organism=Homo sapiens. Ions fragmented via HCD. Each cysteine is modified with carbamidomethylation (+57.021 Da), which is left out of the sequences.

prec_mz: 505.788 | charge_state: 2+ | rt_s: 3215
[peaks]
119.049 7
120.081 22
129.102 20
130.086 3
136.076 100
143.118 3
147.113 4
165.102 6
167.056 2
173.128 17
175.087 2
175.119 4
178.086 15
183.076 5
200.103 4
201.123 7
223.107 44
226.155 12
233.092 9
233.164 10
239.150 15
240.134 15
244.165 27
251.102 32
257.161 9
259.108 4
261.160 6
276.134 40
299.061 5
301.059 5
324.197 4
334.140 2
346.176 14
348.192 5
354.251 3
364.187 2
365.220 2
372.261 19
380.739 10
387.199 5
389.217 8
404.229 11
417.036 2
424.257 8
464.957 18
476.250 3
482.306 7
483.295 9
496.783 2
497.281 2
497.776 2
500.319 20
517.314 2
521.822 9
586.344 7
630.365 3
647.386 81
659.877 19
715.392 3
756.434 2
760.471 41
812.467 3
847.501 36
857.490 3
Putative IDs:
- YSIFQKPK 99%
Protein: Hydroxysteroid dehydrogenase-like protein 2 (HSDL2, Q6YN16) | Location: 229-236 | Taxon: Homo sapiens | Precursor neutral mass: 1009.561 Da | Order taken from the database: none
Ions assigned:
147.113 → y1
244.165 → y2
372.261 → y3
500.319 → y4
647.386 → y5
324.197 → y5^2+
760.471 → y6
380.739 → y6^2+
847.501 → y7
424.257 → y7^2+
251.102 → b2
364.187 → b3
129.102 → y1-H2O
130.086 → y1-NH3
226.155 → y2-H2O
354.251 → y3-H2O
482.306 → y4-H2O
483.295 → y4-NH3
630.365 → y5-NH3
233.092 → b2-H2O
346.176 → b3-H2O
223.107 → a2
496.783 → precursor-H2O^2+
173.128 → int. SI-CO
201.123 → int. SI
233.164 → int. IF-CO
257.161 → int. QK
261.160 → int. IF
276.134 → int. FQ
348.192 → int. SIF
389.217 → int. IFQ
404.229 → int. FQK
476.250 → int. SIFQ
517.314 → int. IFQK
120.081 → imm F
136.076 → imm Y
497.281 → precursor-H2O^2+ M+1